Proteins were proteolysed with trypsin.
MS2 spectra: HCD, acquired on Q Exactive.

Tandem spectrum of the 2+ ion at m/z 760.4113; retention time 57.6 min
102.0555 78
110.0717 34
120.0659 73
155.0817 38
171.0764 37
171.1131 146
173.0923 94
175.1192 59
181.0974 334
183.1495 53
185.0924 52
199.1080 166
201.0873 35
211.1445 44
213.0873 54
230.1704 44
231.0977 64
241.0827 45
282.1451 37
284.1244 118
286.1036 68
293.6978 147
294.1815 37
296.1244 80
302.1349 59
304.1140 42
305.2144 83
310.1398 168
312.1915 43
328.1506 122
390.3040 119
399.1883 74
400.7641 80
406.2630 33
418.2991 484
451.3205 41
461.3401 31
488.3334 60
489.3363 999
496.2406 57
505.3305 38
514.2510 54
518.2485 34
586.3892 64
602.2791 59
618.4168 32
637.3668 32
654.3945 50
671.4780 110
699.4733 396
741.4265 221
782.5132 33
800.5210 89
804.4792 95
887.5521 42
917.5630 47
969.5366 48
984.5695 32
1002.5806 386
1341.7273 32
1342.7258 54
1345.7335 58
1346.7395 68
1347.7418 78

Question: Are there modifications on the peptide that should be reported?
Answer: Yes, this peptide has a TMTpro tag on the N-terminus.

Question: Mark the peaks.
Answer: 120.0659: y1 | 518.2485: y5 | 418.2991: b1 | 489.3363: b2 | 586.3892: b3 | 699.4733: b4 | 800.5210: b5 | 887.5521: b6 | 1002.5806: b7 | 102.0555: y1-H2O | 173.0923: y2-H2O | 302.1349: y3-H2O | 782.5132: b5-H2O | 984.5695: b7-H2O | 390.3040: a1 | 461.3401: a2 | 671.4780: a4 | 171.1131: int PT-CO | 181.0974: int PT-H2O | 183.1495: int PI-CO | 185.0924: int DP-CO | 199.1080: int PT | 201.0873: int EA | 211.1445: int PI | 213.0873: int DP | 231.0977: int TE | 286.1036: int TSD-H2O | 294.1815: int PIT-H2O | 304.1140: int TSD | 310.1398: int PTE-H2O | 312.1915: int PIT | 328.1506: int PTE | 399.1883: int PTEA | 514.2510: int PITSD | 305.2144: whole tag

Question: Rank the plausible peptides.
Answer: (+304.21)-LAPITSDPTEAT, 99%

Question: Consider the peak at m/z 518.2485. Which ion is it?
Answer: m/z 518.2485 = y5; the last 5 residues (PTEAT), charge 1+.